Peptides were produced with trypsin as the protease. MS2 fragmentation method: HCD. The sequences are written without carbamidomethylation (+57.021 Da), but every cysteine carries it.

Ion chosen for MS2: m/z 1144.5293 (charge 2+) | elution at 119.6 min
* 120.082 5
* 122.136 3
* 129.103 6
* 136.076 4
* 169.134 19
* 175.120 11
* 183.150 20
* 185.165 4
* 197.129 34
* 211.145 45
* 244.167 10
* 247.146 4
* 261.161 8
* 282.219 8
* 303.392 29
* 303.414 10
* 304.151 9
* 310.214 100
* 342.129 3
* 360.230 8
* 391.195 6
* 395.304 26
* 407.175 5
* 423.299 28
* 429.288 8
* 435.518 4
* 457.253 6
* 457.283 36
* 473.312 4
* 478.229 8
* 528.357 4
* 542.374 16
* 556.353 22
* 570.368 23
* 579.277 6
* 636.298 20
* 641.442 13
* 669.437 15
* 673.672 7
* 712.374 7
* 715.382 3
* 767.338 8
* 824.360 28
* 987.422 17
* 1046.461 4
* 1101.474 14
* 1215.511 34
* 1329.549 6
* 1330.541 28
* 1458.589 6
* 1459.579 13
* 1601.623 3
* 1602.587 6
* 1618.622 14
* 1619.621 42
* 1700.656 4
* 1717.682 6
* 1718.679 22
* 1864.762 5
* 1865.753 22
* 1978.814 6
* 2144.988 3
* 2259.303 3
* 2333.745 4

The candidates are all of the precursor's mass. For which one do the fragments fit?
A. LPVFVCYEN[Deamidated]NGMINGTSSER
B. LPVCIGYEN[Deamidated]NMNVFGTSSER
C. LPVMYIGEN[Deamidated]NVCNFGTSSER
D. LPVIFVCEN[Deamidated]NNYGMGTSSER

D
Count the b and y ions that match: 10 for A, 8 for B, 8 for C and 20 for D.

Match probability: 0.95
Peaks accounted for: 310.214 is b3, 211.145 is b2, 1619.621 is y14, 457.283 is int(PVIF), 197.129 is int(PV), 1215.511 is y11, 824.360 is y8, 423.299 is b4, 1330.541 is y12, 395.304 is a4, 570.368 is b5, 1718.679 is y15, 556.353 is int(PVIFV), 1865.753 is y16, 636.298 is y6, 183.150 is a2, 169.134 is int(PV-28), 987.422 is y9, 542.374 is a5, 669.437 is b6, 1101.474 is y10, 1459.579 is y13, 641.442 is a6, 175.120 is y1, 767.338 is y7, 282.219 is a3, 478.229 is y4, 261.161 is int(IF), 360.230 is int(VIF), 1602.587 is y14-17, 579.277 is y5, 391.195 is y3, 120.082 is F immonium, 407.175 is int(FVC), 247.146 is int(FV), 136.076 is Y immonium